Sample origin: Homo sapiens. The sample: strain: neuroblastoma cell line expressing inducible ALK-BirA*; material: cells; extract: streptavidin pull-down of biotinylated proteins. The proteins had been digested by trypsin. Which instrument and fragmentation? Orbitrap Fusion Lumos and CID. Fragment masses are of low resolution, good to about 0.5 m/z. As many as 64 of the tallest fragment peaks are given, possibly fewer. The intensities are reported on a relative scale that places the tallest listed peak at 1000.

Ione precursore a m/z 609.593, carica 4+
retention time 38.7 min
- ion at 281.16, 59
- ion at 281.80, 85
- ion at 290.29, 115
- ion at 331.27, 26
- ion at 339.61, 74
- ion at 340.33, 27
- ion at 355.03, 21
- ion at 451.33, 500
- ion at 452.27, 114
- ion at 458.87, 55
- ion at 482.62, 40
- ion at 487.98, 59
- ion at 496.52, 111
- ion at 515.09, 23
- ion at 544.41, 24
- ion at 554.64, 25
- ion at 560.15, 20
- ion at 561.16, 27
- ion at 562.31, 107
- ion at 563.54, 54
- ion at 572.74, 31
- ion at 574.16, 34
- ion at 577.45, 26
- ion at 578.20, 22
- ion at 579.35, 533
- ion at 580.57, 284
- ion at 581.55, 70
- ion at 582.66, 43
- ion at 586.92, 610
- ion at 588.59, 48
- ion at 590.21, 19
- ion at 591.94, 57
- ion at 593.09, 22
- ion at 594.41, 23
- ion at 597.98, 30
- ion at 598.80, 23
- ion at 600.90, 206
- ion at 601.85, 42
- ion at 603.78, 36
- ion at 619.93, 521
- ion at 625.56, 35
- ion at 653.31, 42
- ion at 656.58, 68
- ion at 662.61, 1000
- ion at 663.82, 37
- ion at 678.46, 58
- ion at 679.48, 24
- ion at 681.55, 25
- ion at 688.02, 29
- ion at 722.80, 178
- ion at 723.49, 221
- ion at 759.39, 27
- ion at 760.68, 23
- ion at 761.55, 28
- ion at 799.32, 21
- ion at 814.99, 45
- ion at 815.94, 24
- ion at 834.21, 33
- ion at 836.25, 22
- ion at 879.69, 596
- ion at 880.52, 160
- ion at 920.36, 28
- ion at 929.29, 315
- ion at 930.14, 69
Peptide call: [+304.2071]-RRPSDENTIAPSEVQK[+304.2071]
Match confidence: 99%
Molecular formula: C91[13C]14H177N27[15N]4O34
Monoisotopic mass: 2434.3425 Da
Bonds covered: 4 of 15
Protein's organism: Homo sapiens
Labelled peaks: 290.29 [y2++]; 451.33 [y1]; 452.27 [y1 M+1]; 496.52 [y6++]; 562.31 [y2-NH3]; 579.35 [y2]; 586.92 [b13+++]; 619.93 [b14+++]; 662.61 [b15+++]; 678.46 [y3]; 679.48 [y3 M+1]; 722.80 [b10++]; 879.69 [b13++]; 929.29 [b14++]